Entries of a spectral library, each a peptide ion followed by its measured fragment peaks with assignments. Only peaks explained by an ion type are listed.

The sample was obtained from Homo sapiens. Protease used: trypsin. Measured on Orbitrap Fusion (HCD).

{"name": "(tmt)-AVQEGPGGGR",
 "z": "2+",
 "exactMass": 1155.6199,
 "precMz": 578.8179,
 "msms": [[101.071, 9.7, "imm(Q)"], [112.086, 12.9, "imm(R-NH3)"], [158.092, 22.9, "y1-NH3+"], [175.119, 58.5, "y1+"], [215.113, 11.8, "y2-NH3+"], [230.170, 100.0, "whole tag"], [232.140, 29.8, "y2+"], [272.136, 11.3, "y3-NH3+"], [273.212, 24.2, "a1+"], [301.207, 37.5, "b1+"], [372.280, 10.9, "a2+"], [400.275, 30.0, "b2+"], [426.208, 13.6, "y5-NH3+"], [443.236, 12.2, "y5+"], [483.230, 13.9, "y6-NH3+"], [500.257, 90.4, "y6+"], [528.335, 37.5, "b3+"], [569.813, 42.3, "precursor-H2O++"], [570.307, 40.4, "precursor-NH3++"], [629.296, 13.1, "y7+"], [639.368, 14.7, "b4-H2O+"], [657.378, 71.0, "b4+"], [714.398, 51.4, "b5+"], [757.359, 32.4, "y8+"], [811.448, 32.8, "b6+"], [856.427, 46.0, "y9+"], [868.473, 12.9, "b7+"], [925.494, 10.7, "b8+"]]}
How sure: 0.99

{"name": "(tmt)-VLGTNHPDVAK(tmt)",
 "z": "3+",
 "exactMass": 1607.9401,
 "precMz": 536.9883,
 "msms": [[110.071, 67.6, "imm(H)"], [185.092, 5.2, "int(PD-CO)"], [213.087, 24.4, "int(PD)"], [230.170, 14.0, "whole tag"], [235.119, 2.1, "int(HP)"], [301.244, 3.8, "a1+"], [312.155, 8.0, "int(PDV)"], [329.238, 10.4, "b1+"], [370.729, 1.3, "y5-H2O++"], [376.276, 24.0, "y1+"], [379.734, 32.4, "y5++"], [383.192, 2.2, "int(PDVA)"], [417.244, 1.7, "b6-H2O++"], [417.736, 2.0, "b6-NH3++"], [426.250, 18.0, "b6++"], [439.258, 4.6, "y6-H2O++"], [442.323, 7.9, "b2+"], [447.313, 41.4, "y2+"], [448.263, 3.3, "y6++"], [499.345, 5.7, "b3+"], [523.778, 3.8, "b8-NH3++"], [530.984, 5.3, "precursor-H2O+++"], [531.313, 15.6, "precursor-NH3+++"], [532.291, 16.3, "b8++"], [546.381, 44.7, "y3+"], [572.396, 2.7, "a4+"], [581.825, 3.4, "b9++"], [582.382, 2.9, "b4-H2O+"], [600.392, 15.8, "b4+"], [617.346, 1.8, "b10++"], [640.862, 3.6, "y10++"], [644.381, 1.3, "y4-NH3+"], [661.409, 42.1, "y4+"], [686.441, 11.8, "a5+"], [696.424, 8.4, "b5-H2O+"], [714.435, 100.0, "b5+"], [740.453, 1.6, "y5-H2O+"], [758.462, 95.5, "y5+"], [823.500, 19.4, "a6+"], [833.478, 1.3, "b6-H2O+"], [834.470, 10.2, "b6-NH3+"], [851.495, 27.8, "b6+"]]}
How sure: 0.99

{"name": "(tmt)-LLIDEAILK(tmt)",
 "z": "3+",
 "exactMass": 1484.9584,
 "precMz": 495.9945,
 "msms": [[102.055, 8.2, "imm(E)"], [229.118, 1.9, "int(ID)"], [230.170, 9.0, "whole tag"], [245.077, 8.5, "int(DE)"], [245.184, 1.6, "y2++"], [315.259, 1.3, "a1+"], [343.254, 6.7, "b1+"], [359.248, 1.1, "y1-NH3+"], [376.275, 65.6, "y1+"], [428.343, 1.3, "a2+"], [456.338, 18.7, "b2+"], [489.359, 100.0, "y2+"], [490.319, 1.5, "precursor-NH3+++"], [541.427, 1.4, "a3+"], [569.422, 17.0, "b3+"], [602.444, 20.3, "y3+"], [673.482, 4.6, "y4+"], [684.449, 44.8, "b4+"], [785.497, 6.5, "y5-NH3+"], [813.492, 63.8, "b5+"], [856.535, 7.3, "a6+"], [866.517, 2.3, "b6-H2O+"], [884.529, 62.1, "b6+"], [969.615, 1.4, "a7+"], [997.614, 7.6, "b7+"]]}
How sure: 0.99

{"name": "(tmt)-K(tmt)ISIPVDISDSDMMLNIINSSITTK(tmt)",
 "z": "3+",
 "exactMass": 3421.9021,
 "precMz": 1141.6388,
 "msms": [[228.134, 7.1, "int(LN)"], [230.170, 8.4, "whole tag"], [312.156, 2.8, "int(PVD)"], [341.217, 2.7, "int(LNI)"], [359.175, 2.0, "int(MLN)"], [376.275, 14.6, "y1+"], [394.275, 4.4, "b3++"], [450.818, 7.5, "b4++"], [477.323, 10.9, "y2+"], [548.878, 2.8, "b6++"], [578.371, 31.8, "y3+"], [587.428, 7.2, "b1+"], [606.392, 39.3, "b7++"], [662.935, 11.7, "b8++"], [691.455, 12.6, "y4+"], [700.511, 5.7, "b2+"], [706.450, 5.8, "b9++"], [763.964, 21.9, "b10++"], [778.488, 18.9, "y5+"], [787.542, 11.2, "b3+"], [807.480, 5.8, "b11++"], [855.988, 8.7, "b12-H2O++"], [864.993, 100.0, "b12++"], [872.632, 8.0, "a4+"], [882.620, 3.9, "b4-H2O+"], [900.630, 35.1, "b4+"], [921.511, 3.2, "b13-H2O++"], [930.513, 54.9, "b13++"], [961.548, 3.3, "y7-H2O+"], [962.536, 5.1, "y7-NH3+"], [979.562, 47.7, "y7+"], [987.030, 3.0, "b14-H2O++"], [987.527, 5.1, "b14-NH3++"], [996.033, 29.1, "b14++"], [1052.575, 20.7, "b15++"], [1074.632, 2.7, "y8-H2O+"], [1075.621, 5.3, "y8-NH3+"], [1092.646, 60.8, "y8+"], [1096.749, 6.6, "b6+"], [1100.594, 3.1, "b16-H2O++"], [1109.596, 20.9, "b16++"], [1157.138, 2.5, "b17-H2O++"], [1166.136, 11.7, "b17++"], [1205.731, 15.8, "y9+"], [1211.777, 16.9, "b7+"], [1302.751, 5.0, "y10-NH3+"], [1319.775, 22.6, "y10+"], [1324.868, 5.8, "b8+"], [1411.897, 2.4, "b9+"], [1415.835, 4.2, "y11-NH3+"], [1432.856, 8.7, "y11+"], [1526.913, 6.5, "b10+"], [1563.902, 5.5, "y12+"], [1728.974, 4.3, "b12+"], [1729.981, 5.5, "b12+ iso1"], [1860.006, 5.0, "b13+"], [1991.057, 2.3, "b14+"]]}
How sure: 0.99